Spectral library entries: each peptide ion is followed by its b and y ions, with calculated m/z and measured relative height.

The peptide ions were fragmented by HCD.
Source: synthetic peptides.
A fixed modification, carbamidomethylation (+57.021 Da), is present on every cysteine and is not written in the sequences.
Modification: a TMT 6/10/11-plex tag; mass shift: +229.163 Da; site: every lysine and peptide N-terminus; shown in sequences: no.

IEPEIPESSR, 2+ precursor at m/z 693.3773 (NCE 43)
(1211.636, 3) <b9+>
(1043.500, 9) <y9+>
(1037.572, 1) <b7+>
(914.458, 60) <y8+>
(817.405, 3) <y7+>
(811.476, 17) <b5+>
(698.392, 73) <b4+>
(688.362, 36) <y6+>
(575.278, 43) <y5+>
(569.350, 7) <b3+>
(478.226, 4) <y4+>
(472.297, 90) <b2+>
(349.183, 82) <y3+>
(343.254, 100) <b1+>
(288.143, 1) <y5++>
(262.151, 22) <y2+>
(175.119, 98) <y1+>

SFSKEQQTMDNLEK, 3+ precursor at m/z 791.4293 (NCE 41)
(1640.835, 2) <b10+>
(1335.678, 3) <y9+>
(1293.720, 4) <b7+>
(1207.619, 4) <y8+>
(1165.662, 7) <b6+>
(1079.560, 12) <y7+>
(1037.603, 9) <b5+>
(1028.543, 4) <y13++>
(978.513, 13) <y6+>
(955.009, 2) <y12++>
(934.485, 2) <b12++>
(908.561, 7) <b4+>
(877.943, 16) <b11++>
(847.472, 23) <y5+>
(820.921, 30) <b10++>
(763.408, 6) <b9++>
(732.445, 47) <y4+>
(697.888, 14) <b8++>
(647.364, 35) <b7++>
(618.402, 24) <y3+>
(583.335, 31) <b6++>
(551.303, 23) <b3+>
(519.305, 34) <b5++>
(505.318, 78) <y2+>
(464.271, 29) <b2+>
(454.784, 11) <b4++>
(376.276, 100) <y1+>
(317.202, 50) <b1+>

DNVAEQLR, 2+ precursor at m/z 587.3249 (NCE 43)
(886.447, 21) <b6+>
(829.453, 63) <y7+>
(758.388, 49) <b5+>
(715.410, 10) <y6+>
(629.346, 62) <b4+>
(616.341, 16) <y5+>
(558.308, 72) <b3+>
(545.304, 7) <y4+>
(459.240, 58) <b2+>
(416.262, 37) <y3+>
(345.197, 84) <b1+>
(288.203, 12) <y2+>
(175.119, 100) <y1+>

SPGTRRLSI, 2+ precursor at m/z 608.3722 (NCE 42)
(899.542, 21) <y8+>
(884.526, 10) <b6+>
(728.425, 11) <b5+>
(644.420, 7) <y5+>
(572.324, 17) <b4+>
(542.825, 55) <b8++>
(499.309, 4) <b7++>
(488.319, 33) <y4+>
(471.276, 18) <b3+>
(450.275, 17) <y8++>
(442.767, 24) <b6++>
(414.255, 4) <b2+>
(373.238, 4) <y6++>
(364.716, 7) <b5++>
(317.202, 100) <b1+>
(219.134, 14) <y2+>
(132.102, 6) <y1+>